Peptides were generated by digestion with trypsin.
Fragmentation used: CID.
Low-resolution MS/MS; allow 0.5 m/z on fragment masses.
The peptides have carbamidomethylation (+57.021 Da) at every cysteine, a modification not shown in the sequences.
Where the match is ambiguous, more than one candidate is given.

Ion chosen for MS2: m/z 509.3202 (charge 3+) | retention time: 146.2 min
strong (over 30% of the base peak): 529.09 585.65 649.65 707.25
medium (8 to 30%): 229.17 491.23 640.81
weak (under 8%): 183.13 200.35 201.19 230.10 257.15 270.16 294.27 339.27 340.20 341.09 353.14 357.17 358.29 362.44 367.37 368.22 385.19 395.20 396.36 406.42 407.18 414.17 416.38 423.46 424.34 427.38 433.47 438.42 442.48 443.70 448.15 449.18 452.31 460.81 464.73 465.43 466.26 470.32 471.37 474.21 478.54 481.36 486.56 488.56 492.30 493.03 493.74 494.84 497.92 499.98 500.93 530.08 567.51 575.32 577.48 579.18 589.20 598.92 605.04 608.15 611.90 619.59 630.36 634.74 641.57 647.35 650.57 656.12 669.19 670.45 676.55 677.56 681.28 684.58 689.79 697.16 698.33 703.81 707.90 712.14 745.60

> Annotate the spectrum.
y_9^2+ 529.09 | y_10^2+ +L 585.65 | y_11^2+ +Q 649.65 | y_12^2+ +D 707.25 | b_2 +ID 229.17 | b_3 +Q 357.17 | b_4 +L 470.32 | b_4-H2O 452.31 | y_11-NH3^2+ or y_11-H2O^2+ 640.81 | b_3 iso1 358.29

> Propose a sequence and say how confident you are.
IDQLPLFRIGLIK, probability 0.99

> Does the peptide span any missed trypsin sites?
1 missed, following R8.

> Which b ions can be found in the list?
b2, b3 and b4.

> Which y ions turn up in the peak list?
y9, y10, y11 and y12.

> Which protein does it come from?
Surfactin synthase subunit 1 (srfAA, P27206), residues 2200 to 2212.